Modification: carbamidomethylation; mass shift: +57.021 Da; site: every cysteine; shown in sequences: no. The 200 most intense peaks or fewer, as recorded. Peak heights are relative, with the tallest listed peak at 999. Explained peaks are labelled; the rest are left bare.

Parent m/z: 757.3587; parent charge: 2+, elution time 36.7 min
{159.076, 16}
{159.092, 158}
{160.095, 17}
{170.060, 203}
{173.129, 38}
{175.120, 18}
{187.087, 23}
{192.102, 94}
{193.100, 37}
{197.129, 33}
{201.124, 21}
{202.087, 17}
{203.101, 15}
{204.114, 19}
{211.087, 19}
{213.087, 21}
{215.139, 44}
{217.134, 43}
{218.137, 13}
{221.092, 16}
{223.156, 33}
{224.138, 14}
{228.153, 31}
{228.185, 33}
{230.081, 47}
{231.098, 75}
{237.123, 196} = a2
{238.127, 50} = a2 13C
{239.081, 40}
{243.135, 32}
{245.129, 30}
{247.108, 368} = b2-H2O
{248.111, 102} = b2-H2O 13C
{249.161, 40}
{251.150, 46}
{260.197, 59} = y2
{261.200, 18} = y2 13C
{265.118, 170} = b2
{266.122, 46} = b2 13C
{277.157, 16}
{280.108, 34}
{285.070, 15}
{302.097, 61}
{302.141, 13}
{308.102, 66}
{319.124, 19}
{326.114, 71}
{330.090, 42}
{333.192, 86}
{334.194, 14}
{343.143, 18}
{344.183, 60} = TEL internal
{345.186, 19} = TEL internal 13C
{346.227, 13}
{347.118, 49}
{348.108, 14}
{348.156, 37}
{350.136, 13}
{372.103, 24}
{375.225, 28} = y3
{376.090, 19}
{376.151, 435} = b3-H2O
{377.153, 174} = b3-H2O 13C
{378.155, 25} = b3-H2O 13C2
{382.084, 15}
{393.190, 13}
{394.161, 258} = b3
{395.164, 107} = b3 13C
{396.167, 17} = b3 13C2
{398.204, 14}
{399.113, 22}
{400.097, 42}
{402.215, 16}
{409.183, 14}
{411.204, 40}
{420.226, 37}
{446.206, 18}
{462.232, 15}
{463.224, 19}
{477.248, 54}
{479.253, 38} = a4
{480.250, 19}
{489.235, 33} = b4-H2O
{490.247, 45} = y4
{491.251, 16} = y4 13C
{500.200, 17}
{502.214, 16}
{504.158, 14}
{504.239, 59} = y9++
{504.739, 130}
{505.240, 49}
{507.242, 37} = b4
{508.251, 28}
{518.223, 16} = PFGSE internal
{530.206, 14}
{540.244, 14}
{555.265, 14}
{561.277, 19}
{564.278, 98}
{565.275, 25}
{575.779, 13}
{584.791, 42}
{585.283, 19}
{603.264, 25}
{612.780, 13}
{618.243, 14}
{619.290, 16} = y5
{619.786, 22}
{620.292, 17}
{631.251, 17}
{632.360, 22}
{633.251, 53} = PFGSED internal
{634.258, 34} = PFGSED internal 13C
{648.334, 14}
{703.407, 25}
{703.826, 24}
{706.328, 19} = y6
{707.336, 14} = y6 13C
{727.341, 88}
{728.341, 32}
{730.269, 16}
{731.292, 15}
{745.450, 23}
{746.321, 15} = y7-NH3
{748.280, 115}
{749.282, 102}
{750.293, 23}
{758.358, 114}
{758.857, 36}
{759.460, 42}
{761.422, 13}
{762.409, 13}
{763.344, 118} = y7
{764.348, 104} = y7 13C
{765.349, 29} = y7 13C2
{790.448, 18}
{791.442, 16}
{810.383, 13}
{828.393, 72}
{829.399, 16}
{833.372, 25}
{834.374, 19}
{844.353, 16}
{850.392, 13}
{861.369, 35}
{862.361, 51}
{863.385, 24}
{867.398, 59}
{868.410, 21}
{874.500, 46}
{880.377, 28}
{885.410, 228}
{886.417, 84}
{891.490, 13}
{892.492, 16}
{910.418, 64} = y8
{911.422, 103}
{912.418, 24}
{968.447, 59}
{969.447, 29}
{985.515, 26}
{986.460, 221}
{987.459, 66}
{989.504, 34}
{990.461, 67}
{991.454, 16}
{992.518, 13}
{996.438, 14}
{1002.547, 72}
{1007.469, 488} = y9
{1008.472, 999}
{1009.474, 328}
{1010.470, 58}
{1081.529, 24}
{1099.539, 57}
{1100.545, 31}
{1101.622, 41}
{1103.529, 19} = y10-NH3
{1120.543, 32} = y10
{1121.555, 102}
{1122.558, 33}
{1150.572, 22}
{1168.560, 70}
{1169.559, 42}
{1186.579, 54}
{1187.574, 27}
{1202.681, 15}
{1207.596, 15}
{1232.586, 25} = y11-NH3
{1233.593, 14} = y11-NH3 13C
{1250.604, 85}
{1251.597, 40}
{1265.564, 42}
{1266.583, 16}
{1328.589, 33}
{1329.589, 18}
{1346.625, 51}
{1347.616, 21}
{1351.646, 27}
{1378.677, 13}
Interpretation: YTELPFGSEDDLK - firm
Chemical formula: C68H100N14O25; Calculated mass: 1512.6984 Da; Precursor error: +2.9 ppm; Intensity explained: 32%; Bond coverage: 10 of 12; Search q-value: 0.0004; Measured neutral mass: 1512.703 Da

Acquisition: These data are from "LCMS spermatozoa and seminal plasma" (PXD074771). The sample was sourced from Equus caballus. Sample conditions: material: seminal plasma. Enzyme: trypsin. Fragmentation: HCD; instrument: Q Exactive HF.